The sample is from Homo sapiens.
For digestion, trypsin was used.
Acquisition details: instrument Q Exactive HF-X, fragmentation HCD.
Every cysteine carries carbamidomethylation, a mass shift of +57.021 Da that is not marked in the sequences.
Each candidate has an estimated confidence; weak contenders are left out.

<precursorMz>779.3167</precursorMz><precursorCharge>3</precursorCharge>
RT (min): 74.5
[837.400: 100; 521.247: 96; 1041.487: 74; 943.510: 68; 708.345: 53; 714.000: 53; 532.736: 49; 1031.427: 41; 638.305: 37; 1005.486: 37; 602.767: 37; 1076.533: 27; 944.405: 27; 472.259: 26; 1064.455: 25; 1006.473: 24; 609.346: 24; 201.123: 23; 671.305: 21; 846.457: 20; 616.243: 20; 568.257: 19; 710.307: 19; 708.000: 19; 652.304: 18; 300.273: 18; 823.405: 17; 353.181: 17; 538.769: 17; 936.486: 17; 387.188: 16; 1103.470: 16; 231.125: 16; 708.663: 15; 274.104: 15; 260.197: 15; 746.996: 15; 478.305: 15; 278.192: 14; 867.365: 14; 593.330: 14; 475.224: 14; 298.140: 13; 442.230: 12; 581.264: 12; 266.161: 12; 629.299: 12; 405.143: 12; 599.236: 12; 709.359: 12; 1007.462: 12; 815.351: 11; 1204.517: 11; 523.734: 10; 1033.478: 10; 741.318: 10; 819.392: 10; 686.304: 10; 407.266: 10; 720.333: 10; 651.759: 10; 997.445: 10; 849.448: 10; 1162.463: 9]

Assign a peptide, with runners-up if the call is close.
KHEADELS(+79.97)GDAS(+79.97)VEDDAFIK
Probability: 99%

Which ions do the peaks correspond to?
y2 (260.20), b2 (266.16), y3 (407.27), b9-H3PO4++ (475.22), y4 (478.31), b10-H3PO4++ (532.74), y10-H3PO4++ (538.77), b11-H3PO4++ (568.26), b5 (581.26), y5 (593.33), b12-H3PO4++ (651.76), y6 (708.35), b6 (710.31), y7-H2O (819.39), b7 (823.41), y7 (837.40), y8 (936.49), y9-H3PO4 (1005.49), b10-H3PO4 (1064.46), y10-H3PO4 (1076.53), y9 (1103.47), b10 (1162.46)

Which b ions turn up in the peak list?
b2, b5, b6, b7 and b10.

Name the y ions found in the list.
y2, y3, y4, y5, y6, y7, y8 and y9.

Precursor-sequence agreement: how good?
Calculated m/z 779.3171 implies an error of -0.5 ppm.

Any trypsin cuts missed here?
Missed after K1; count 1.